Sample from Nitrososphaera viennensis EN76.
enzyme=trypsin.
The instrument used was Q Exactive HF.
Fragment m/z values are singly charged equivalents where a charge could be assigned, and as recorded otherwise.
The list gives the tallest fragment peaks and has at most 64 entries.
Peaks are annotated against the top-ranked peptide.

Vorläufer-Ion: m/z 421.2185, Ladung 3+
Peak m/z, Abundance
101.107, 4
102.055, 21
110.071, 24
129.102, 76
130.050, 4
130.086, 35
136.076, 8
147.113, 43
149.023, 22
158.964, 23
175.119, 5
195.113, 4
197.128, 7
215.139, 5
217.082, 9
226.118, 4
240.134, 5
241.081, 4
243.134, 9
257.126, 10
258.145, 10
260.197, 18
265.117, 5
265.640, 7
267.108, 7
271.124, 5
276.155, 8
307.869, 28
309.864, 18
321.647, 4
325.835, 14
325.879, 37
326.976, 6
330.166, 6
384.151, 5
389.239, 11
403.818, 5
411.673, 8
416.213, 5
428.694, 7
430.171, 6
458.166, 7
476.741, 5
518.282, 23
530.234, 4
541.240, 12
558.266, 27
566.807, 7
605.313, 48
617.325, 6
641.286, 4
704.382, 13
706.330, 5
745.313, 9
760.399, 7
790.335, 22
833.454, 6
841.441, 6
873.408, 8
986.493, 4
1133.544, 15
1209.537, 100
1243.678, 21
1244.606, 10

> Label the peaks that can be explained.
y1 +K: 147.113
y2 +E: 276.155
y3 +L: 389.239
y4 +E: 518.282
y5 +S: 605.313
y6 +V: 704.382
y7 +H: 841.441
y9 +YE: 1133.544
b4: 558.266
b7 +VSE: 873.408
b8 +L: 986.493
y1-H2O: 129.102
y1-NH3: 130.086
y2-H2O: 258.145
y8-H2O 2+: 476.741
b4-NH3: 541.240
b4-NH3 2+: 271.124
b7-NH3 2+: 428.694
a1: 101.107
int. SEL: 330.166
int. YEH: 430.171
immonium E: 102.055
immonium H: 110.071
immonium Y: 136.076

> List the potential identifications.
  KYEHVSELEK | very high

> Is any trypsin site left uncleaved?
Yes, 1; the enzyme did not cut after K1.

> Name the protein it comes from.
Succinyl-CoA ligase (ADP-forming) beta subunit (sucC, A0A060HDX2), residues 222 to 231.

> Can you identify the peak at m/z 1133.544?
m/z: 1133.544 | Ion: y9 | Description: the last 9 residues (YEHVSELEK), charge 1+

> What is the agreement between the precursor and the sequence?
The calculated m/z comes out at 421.2189, for an error of -1.1 ppm.